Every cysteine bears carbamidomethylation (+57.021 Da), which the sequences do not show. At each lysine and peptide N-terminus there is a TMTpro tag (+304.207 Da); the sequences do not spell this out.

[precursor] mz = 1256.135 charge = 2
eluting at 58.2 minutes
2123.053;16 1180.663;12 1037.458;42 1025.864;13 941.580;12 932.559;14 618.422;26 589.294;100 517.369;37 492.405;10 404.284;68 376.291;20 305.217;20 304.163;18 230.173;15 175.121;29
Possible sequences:
- VLTWQLQWDEFGDGVEER 0.90
PTMs: only the fixed ones | Chemical formula: C108[13C]7H168N26[15N]2O35 | Matched intensity: 83% | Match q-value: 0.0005 | Measured neutral mass: 2510.255 Da
Identified fragments: 175.121 is y1 | 304.163 is y2 | 305.217 is cleaved tag | 376.291 is a1 | 404.284 is b1 | 517.369 is b2 | 589.294 is y5 | 618.422 is b3 | 932.559 is b5 | 1037.458 is y9

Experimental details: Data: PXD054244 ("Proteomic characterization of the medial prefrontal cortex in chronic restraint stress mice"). The material is from Mus musculus. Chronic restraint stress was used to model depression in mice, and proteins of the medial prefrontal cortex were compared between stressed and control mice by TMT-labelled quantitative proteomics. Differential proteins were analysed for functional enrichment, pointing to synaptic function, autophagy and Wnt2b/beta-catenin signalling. Sample details: material: medial prefrontal cortex. Proteolysis: trypsin. Data were collected on Orbitrap Fusion Lumos.